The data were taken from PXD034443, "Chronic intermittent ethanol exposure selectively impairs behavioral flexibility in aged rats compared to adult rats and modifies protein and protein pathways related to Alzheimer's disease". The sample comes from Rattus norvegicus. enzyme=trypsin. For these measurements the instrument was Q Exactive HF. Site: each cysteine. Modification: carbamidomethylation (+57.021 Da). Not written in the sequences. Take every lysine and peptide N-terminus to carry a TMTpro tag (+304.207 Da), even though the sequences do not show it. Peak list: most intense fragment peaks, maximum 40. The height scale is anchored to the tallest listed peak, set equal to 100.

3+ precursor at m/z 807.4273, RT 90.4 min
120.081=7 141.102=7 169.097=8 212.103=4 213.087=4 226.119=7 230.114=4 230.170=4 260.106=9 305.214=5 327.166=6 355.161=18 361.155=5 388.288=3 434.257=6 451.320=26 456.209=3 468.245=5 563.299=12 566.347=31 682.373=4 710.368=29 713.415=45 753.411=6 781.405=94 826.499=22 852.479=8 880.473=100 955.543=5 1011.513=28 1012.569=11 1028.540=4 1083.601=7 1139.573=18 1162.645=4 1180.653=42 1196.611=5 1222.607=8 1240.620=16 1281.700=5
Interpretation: EEFAVMQTPAGELFDK
Reliability: 0.99
Modified residues: only the fixed ones | Chemical formula: C97[13C]14H172N20[15N]4O33S | Monoisotopic mass: 2419.2590 Da | Error: +0.4 ppm | Explained intensity: 96% | Bonds covered: 15 of 15 | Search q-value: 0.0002
Fragment ions:
451.320 → y1+
566.347 → y2+
713.415 → y3+
826.499 → y4+
955.543 → y5+
1012.569 → y6+
1083.601 → y7+
1180.653 → y8+
1281.700 → y9+
434.257 → b1+
563.299 → b2+
710.368 → b3+
781.405 → b4+
880.473 → b5+
1011.513 → b6+
1139.573 → b7+
1240.620 → b8+
1162.645 → y8-H2O+
1222.607 → b8-H2O+
682.373 → a3+
753.411 → a4+
852.479 → a5+
141.102 → int PA-CO
169.097 → int PA
212.103 → int QT-H2O
226.119 → int PAG
230.114 → int QT
260.106 → int MQ
327.166 → int QTP
355.161 → int PAGE
361.155 → int MQT
468.245 → int PAGEL
120.081 → imm(F)
305.214 → tag ion